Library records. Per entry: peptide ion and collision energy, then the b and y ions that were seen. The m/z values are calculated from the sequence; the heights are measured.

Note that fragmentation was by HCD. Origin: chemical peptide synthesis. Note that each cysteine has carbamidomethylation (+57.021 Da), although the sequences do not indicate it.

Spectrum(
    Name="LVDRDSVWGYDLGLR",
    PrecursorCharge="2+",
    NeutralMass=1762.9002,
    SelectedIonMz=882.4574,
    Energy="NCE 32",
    mz_array=[175.119,213.160,288.203,345.224,458.309,484.288,514.762,573.336,599.315,653.807,686.347,710.349,718.868,736.399,776.381,785.415,793.420,971.495,979.500,1028.516,1078.568,1165.600,1191.579,1280.627,1306.606,1419.690,1476.712,1589.796],
    intensity_array=[24,4,1,5,100,5,1,5,18,3,2,5,54,4,5,7,14,7,19,3,6,18,4,9,65,4,5,5],
    ann=["y(1)","b(2)","y(2)","y(3)","y(4)","b(4)","b(9)++","y(5)","b(5)","b(11)++","b(6)","b(12)++","y(12)++","y(6)","y(13)++","b(7)","y(7)","b(8)","y(8)","b(9)","y(9)","y(10)","b(10)","y(11)","b(11)","b(12)","b(13)","b(14)"]
)

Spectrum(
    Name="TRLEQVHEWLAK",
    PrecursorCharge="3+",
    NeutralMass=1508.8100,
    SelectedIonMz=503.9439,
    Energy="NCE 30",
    mz_array=[147.113,218.150,258.156,259.160,314.674,331.234,392.211,432.738,441.745,497.259,500.283,505.775,517.313,590.299,626.838,628.341,646.356,646.841,682.359,727.410,783.415,864.469,882.483,993.511],
    intensity_array=[43,23,2,1,6,4,26,29,5,100,17,1,15,80,3,39,28,52,30,43,24,7,4,10],
    ann=["y(1)","y(2)","b(2)","y(4)++","b(5)++","y(3)","y(6)++","b(7)++","y(7)++","b(8)++","b(4)","y(8)++","y(4)","b(9)++","y(10)++","b(5)","y(5)","b(10)++","b(11)++","b(6)","y(6)","b(7)","y(7)","b(8)"]
)

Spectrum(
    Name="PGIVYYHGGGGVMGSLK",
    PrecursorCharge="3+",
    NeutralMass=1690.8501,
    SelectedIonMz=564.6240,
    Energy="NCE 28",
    mz_array=[147.113,155.081,260.197,268.166,347.229,367.234,404.250,415.713,444.224,500.256,501.246,530.297,535.291,579.291,581.787,663.319,693.361,712.853,748.402,769.395,773.380,797.906,805.424,862.445,999.504,1162.567],
    intensity_array=[34,48,5,24,8,5,3,17,4,40,4,5,9,4,16,48,16,66,9,31,4,100,15,65,16,9],
    ann=["y(1)","b(2)","y(2)","b(3)","y(3)","b(4)","y(4)","b(7)++","b(8)++","y(11)++","b(10)++","b(5)","y(5)","b(12)++","y(12)++","y(13)++","b(6)","y(14)++","y(8)","y(15)++","b(16)++","y(16)++","y(9)","y(10)","y(11)","y(12)"]
)

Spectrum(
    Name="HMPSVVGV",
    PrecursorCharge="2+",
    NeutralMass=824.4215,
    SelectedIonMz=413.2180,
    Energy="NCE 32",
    mz_array=[118.086,175.108,269.107,274.176,453.191,552.260,651.328,708.350],
    intensity_array=[43,60,100,6,11,39,10,6],
    ann=["y(1)","y(2)","b(2)","y(3)","b(4)","b(5)","b(6)","b(7)"]
)

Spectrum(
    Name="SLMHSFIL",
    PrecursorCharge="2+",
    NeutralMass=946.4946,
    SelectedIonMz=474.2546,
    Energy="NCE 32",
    mz_array=[132.102,245.186,278.631,332.164,352.165,469.223,556.255,703.323,816.407],
    intensity_array=[100,21,2,8,4,24,52,98,27],
    ann=["y(1)","y(2)","b(5)++","b(3)","b(6)++","b(4)","b(5)","b(6)","b(7)"]
)

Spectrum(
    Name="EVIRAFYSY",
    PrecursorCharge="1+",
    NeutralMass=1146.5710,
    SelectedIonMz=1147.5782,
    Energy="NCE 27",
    mz_array=[229.118,498.303,569.341,716.409,806.383,879.472,919.467,966.504,1018.536],
    intensity_array=[26,100,28,24,27,29,15,89,95],
    ann=["b(2)","b(4)","b(5)","b(6)","y(6)","b(7)","y(7)","b(8)","y(8)"]
)

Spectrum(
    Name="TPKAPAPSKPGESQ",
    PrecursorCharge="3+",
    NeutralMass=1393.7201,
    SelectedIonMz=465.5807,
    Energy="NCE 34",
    mz_array=[147.076,199.108,199.624,234.108,248.150,283.668,327.203,332.195,398.240,415.206,420.173,495.293,517.225,566.330,581.317,624.833,645.320,732.352,750.414,829.405,900.442,997.495],
    intensity_array=[32,11,2,19,39,6,21,3,100,31,1,12,64,59,2,2,12,23,3,25,1,1],
    ann=["y(1)","b(2)","b(4)++","y(2)","b(5)++","b(6)++","b(3)","b(7)++","b(4)","y(8)++","y(4)","b(5)","y(5)","b(6)","b(12)++","b(13)++","y(6)","y(7)","b(8)","y(8)","y(9)","y(10)"]
)

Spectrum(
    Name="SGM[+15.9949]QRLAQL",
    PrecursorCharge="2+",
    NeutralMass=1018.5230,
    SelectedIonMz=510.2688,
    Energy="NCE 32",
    mz_array=[132.102,145.061,260.160,288.632,292.096,345.174,380.692,444.721,576.256,600.383,689.340,728.441,760.377,875.477,888.436,932.498],
    intensity_array=[22,9,15,14,6,10,17,6,33,12,29,32,100,6,33,3],
    ann=["y(1)","b(2)","y(2)","b(5)++","b(3)","b(6)++","b(7)++","b(8)++","b(5)","y(5)","b(6)","y(6)","b(7)","y(7)","b(8)","y(8)"]
)

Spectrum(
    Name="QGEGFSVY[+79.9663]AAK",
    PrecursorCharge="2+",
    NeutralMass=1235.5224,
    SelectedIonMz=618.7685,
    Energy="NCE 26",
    mz_array=[147.113,186.087,218.150,289.187,315.130,359.662,372.151,433.196,461.707,519.220,526.228,532.217,554.739,631.285,718.317,865.386,922.407,1051.450,1090.424,1108.471],
    intensity_array=[10,7,7,10,10,1,2,5,3,2,4,34,1,23,100,15,31,6,2,8],
    ann=["y(1)","b(2)","y(2)","y(3)","b(3)","y(6)++","b(4)","y(7)++","y(8)++","b(5)","y(9)++","y(4)","y(10)++","y(5)","y(6)","y(7)","y(8)","y(9)","b(10)","y(10)"]
)

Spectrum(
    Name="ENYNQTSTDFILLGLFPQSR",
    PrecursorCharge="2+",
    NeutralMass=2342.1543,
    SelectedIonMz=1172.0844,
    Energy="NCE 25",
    mz_array=[175.119,244.093,262.151,390.210,407.156,487.262,521.199,634.331,649.258,747.415,750.305,804.436,837.337,917.520,1030.604,1050.542,1053.412,1143.688,1200.480,1290.757,1313.564,1405.784,1426.649,1506.832,1539.733,1593.864,1596.754,1694.911,1709.838,1822.970,1856.906,1937.013],
    intensity_array=[3,5,5,2,3,99,3,63,12,11,8,100,3,41,56,3,5,17,6,11,11,12,8,13,10,19,1,19,5,4,5,1],
    ann=["y(1)","b(2)","y(2)","y(3)","b(3)","y(4)","b(4)","y(5)","b(5)","y(6)","b(6)","y(7)","b(7)","y(8)","y(9)","y(18)++","b(9)","y(10)","b(10)","y(11)","b(11)","y(12)","b(12)","y(13)","b(13)","y(14)","b(14)","y(15)","b(15)","y(16)","b(16)","y(17)"]
)

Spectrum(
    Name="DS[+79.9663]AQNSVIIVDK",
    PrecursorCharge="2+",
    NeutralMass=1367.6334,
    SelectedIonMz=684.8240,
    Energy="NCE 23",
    mz_array=[147.113,262.140,283.033,361.208,474.292,482.128,508.293,587.376,596.171,686.445,773.477,887.520,895.356,1015.578],
    intensity_array=[14,76,11,76,65,8,9,45,7,37,49,100,8,39],
    ann=["y(1)","y(2)","b(2)","y(3)","y(4)","b(4)","y(9)++","y(5)","b(5)","y(6)","y(7)","y(8)","b(8)","y(9)"]
)